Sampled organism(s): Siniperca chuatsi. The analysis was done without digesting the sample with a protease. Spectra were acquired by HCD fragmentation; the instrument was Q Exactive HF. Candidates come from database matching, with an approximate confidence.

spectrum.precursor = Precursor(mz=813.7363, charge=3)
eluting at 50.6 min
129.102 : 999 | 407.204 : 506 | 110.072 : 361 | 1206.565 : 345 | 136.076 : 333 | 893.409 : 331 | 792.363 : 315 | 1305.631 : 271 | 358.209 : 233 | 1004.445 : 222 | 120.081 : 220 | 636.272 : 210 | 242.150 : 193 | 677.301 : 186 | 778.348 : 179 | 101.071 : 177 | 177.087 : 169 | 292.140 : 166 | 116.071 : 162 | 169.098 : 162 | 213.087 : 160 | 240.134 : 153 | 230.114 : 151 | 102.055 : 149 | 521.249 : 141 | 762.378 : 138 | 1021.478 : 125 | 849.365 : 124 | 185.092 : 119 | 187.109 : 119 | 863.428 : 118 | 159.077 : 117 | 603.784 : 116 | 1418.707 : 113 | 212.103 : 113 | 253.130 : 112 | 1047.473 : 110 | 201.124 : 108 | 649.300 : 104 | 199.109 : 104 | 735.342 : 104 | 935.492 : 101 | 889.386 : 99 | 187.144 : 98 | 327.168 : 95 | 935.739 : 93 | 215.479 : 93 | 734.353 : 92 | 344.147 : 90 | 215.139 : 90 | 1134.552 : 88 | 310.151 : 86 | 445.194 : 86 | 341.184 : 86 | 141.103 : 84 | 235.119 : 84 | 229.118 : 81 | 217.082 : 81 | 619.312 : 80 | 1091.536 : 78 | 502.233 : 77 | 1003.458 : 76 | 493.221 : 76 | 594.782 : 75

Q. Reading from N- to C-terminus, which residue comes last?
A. P, proline.

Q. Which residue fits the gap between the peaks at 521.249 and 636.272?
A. The two peaks differ by 115.023; this matches aspartate (D), residue mass 115.027.

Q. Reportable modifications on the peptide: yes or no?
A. No.

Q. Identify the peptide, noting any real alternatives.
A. KQTPSGYTLDDVIQTGVDNPGHP
Chance of being right: 99%
Not ruled out: none in contention

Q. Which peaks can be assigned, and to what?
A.
- 407.204: y4
- 110.072: Imm-H
- 1206.565: b11
- 136.076: Imm-Y
- 893.409: y9
- 792.363: y8
- 1305.631: b12
- 358.209: b3
- 1004.445: y10-NH3
- 120.081: b2-H2O(2+)
- 636.272: y6
- 242.150: internal IQ
- 101.071: Imm-Q
- 292.140: y3-H2O
- 116.071: y1
- 240.134: b2-NH3
- 230.114: internal QT
- 521.249: y5
- 762.378: b7
- 1021.478: y10
- 185.092: internal PS
- 863.428: b8
- 159.077: internal TG
- 603.784: b11(2+)
- 1418.707: b13
- 212.103: internal NP
- 253.130: y2
- 201.124: internal LD-CO
- 199.109: internal TP
- 735.342: y7
- 187.144: internal TL-CO
- 327.168: internal QTP
- 344.147: internal LDD
- 215.139: internal TL
- 1134.552: y11
- 310.151: y3
- 445.194: internal TLDD
- 341.184: b3-NH3
- 235.119: y2-H2O
- 229.118: internal LD
- 619.312: internal PSGYTL
- 1091.536: b10
- 502.233: y10-H2O(2+)
- 1003.458: y10-H2O
- 594.782: b11-H2O(2+)